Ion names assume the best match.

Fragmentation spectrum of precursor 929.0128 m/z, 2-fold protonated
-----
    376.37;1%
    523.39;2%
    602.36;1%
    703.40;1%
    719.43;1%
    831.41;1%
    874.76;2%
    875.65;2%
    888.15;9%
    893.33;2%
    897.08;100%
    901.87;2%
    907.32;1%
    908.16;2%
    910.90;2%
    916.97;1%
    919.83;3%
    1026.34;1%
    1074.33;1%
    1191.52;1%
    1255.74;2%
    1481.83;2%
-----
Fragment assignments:
- y2, 523.39
- b11, 1481.83
- precursor-18(2+), 919.83
Candidate peptides:
* [TMT6plex]-TGTLTQNEM[Oxidation]IFK[TMT6plex]: 0.90
Molecular formula: C76[13C]8H139N17[15N]2O25S | Calculated mass: 1856.0119 Da | Error: -0.5 ppm | Explained intensity: 4% | Bond coverage: 2 of 11 | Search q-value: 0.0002 | Observed mass: 1856.011 Da

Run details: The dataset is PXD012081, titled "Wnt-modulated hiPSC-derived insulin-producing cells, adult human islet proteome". Sample origin: Homo sapiens. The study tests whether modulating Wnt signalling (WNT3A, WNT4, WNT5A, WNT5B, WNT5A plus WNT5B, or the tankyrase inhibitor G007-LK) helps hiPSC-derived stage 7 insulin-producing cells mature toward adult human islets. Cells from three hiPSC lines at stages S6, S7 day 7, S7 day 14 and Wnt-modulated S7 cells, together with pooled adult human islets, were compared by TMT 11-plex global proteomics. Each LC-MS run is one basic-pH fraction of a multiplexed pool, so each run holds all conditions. Sample conditions: run type: fraction series; material: hiPSC-derived pancreatic endocrine cells and adult pancreatic islets (mixed in TMT pool); extract: basic pH reversed-phase peptide fraction. Enzymatic digestion was performed using trypsin. Instrument: Orbitrap Fusion; fragmentation: CID. Fragment tolerance: 0.5 m/z.